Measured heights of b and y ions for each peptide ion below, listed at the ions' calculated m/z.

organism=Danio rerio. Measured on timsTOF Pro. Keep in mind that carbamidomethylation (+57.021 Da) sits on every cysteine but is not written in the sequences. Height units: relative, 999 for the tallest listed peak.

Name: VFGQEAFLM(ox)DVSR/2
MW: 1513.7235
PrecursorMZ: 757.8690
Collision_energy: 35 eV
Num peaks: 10
561.27 999 b5
623.28 312 y5
632.30 281 b6
736.37 281 y6
779.37 874 b7
883.43 562 y7
892.46 375 b8
954.47 312 y8
1039.49 593 b9
1083.51 281 y9

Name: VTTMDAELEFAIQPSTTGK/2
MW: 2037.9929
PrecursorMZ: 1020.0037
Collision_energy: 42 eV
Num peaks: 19
302.17 411 b3
305.18 193 y3
406.23 387 y4
433.21 411 b4
493.26 483 y5
548.24 322 b5
590.31 999 y6
619.28 177 b6
718.37 838 y7
748.32 169 b7
831.46 354 y8
861.40 72 b8
902.49 274 y9
990.44 226 b9
1049.56 508 y10
1178.61 72 y11
1208.55 81 b11
1291.69 226 y12
1420.73 97 y13

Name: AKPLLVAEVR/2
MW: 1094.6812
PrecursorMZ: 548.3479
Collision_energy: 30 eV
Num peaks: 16
200.14 120 b2
274.19 235 y2
297.19 27 b3
403.23 175 y3
410.28 49 b4
474.27 710 y4
523.36 47 b5
573.34 441 y5
622.43 32 b6
686.42 772 y6
693.47 45 b7
799.50 184 y7
822.51 30 b8
896.56 999 y8
921.58 30 b9
1024.65 12 y9

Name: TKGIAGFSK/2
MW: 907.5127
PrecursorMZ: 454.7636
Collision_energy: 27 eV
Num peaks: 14
230.15 61 b2
234.14 130 y2
287.17 107 b3
381.21 212 y3
400.26 125 b4
438.23 367 y4
471.29 115 b5
509.27 622 y5
528.31 138 b6
622.36 150 y6
675.38 94 b7
679.38 999 y7
762.41 117 b8
807.47 54 y8

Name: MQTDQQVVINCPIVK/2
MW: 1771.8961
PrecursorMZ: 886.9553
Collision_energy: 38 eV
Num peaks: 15
260.11 305 b2
359.27 999 y3
361.15 791 b3
456.32 416 y4
476.18 638 b4
604.24 666 b5
616.35 125 y5
730.39 166 y6
732.30 638 b6
831.37 486 b7
843.48 375 y7
930.43 680 b8
942.54 541 y8
1041.61 264 y9
1043.52 500 b9

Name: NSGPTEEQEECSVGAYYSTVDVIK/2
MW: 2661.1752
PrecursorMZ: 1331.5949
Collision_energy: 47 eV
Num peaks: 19
260.20 740 y2
359.27 518 y3
457.20 166 b5
474.29 740 y4
573.36 925 y5
586.25 462 b6
674.41 537 y6
715.29 759 b7
761.44 721 y7
843.35 278 b8
924.50 426 y8
972.39 537 b9
1087.57 351 y9
1158.60 185 y10
1215.63 204 y11
1261.46 370 b11
1314.69 222 y12
1401.73 999 y13
1447.56 166 b13

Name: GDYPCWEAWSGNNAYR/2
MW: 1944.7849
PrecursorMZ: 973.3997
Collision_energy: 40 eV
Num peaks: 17
336.12 506 b3
338.18 636 y2
409.22 661 y3
433.17 402 b4
523.26 688 y4
593.20 519 b5
637.31 584 y5
694.33 260 y6
779.28 700 b6
781.36 999 y7
908.32 272 b7
967.44 260 y8
979.36 428 b8
1038.48 454 y9
1165.44 415 b9
1167.52 908 y10
1353.60 260 y11

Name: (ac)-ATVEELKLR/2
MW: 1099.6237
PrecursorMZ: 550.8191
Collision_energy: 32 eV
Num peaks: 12
288.20 147 y2
314.17 132 b3
416.30 405 y3
443.21 111 b4
529.38 303 y4
572.26 99 b5
658.42 501 y5
685.34 57 b6
787.47 999 y6
886.54 267 y7
926.52 30 b8
987.58 57 y8

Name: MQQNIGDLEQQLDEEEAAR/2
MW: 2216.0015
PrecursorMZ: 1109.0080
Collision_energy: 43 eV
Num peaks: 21
260.11 237 b2
317.19 328 y3
388.16 565 b3
446.24 188 y4
502.21 459 b4
575.28 369 y5
615.29 712 b5
672.31 74 b6
704.32 999 y6
787.34 188 b7
819.35 98 y7
900.42 229 b8
932.43 352 y8
1029.47 262 b9
1060.49 188 y9
1188.55 106 y10
1285.58 74 b11
1317.59 82 y11
1398.67 90 b12
1430.68 213 y12
1602.72 74 y14

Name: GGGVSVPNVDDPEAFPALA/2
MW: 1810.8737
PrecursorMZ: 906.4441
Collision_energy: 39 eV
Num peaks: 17
271.14 262 b4
274.18 339 y3
358.17 197 b5
371.23 999 y4
457.24 371 b6
518.30 295 y5
589.33 126 y6
668.34 147 b8
767.40 131 b9
815.43 186 y8
882.43 109 b10
930.46 49 y9
997.46 251 b11
1223.55 60 b13
1294.59 169 b14
1355.65 126 y13
1441.66 131 b15